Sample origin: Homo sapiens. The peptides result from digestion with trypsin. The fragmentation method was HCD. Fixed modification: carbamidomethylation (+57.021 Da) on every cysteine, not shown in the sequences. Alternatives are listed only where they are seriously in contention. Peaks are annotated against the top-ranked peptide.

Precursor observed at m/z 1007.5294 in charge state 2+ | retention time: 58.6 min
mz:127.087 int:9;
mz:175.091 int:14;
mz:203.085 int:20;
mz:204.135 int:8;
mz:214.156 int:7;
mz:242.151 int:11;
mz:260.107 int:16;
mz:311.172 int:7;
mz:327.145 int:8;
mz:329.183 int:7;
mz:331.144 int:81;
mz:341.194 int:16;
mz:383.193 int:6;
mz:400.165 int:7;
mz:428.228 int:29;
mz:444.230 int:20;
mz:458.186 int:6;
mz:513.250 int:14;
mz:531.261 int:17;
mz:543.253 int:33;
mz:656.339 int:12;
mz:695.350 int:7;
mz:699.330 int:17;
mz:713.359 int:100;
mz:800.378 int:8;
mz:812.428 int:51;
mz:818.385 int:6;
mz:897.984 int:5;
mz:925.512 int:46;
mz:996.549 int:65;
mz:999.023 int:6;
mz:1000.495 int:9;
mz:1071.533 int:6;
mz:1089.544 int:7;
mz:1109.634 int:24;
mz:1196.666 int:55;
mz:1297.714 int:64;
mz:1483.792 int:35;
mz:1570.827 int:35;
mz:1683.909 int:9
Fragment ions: y2 (204.135); y3 (341.194); y4 (428.228); y5 (543.253); y6 (656.339); y7 (713.359); y8 (812.428); y9 (925.512); y10 (996.549); y11 (1109.634); y12 (1196.666); y13 (1297.714); y14 (1483.792); y15 (1570.827); y16 (1683.909); b2 (203.085); b3 (331.144); b4 (444.230); b5 (531.261); b7 (818.385); b10 (1089.544); y7-H2O (695.350); b5-H2O (513.250); b6-H2O (699.330); b7-H2O (800.378); b9-H2O (1000.495); b10-H2O (1071.533); a2 (175.091); precursor-NH3++ (999.023); internal QL-CO (214.156); internal QL (242.151); internal MQ (260.107); internal QLS-H2O (311.172); internal QLS (329.183)
Rank 1: AMQLSWTSLALVGIDSHGK (confidence 99%)
Modified residues: none; Chemical formula: C89H144N24O27S; Precursor mass error: +4.4 ppm; Explained intensity: 95%; Bond coverage: 16 of 18; Protein's organism: Homo sapiens; Residues whose order the peaks leave open: A1-M2, G18-K19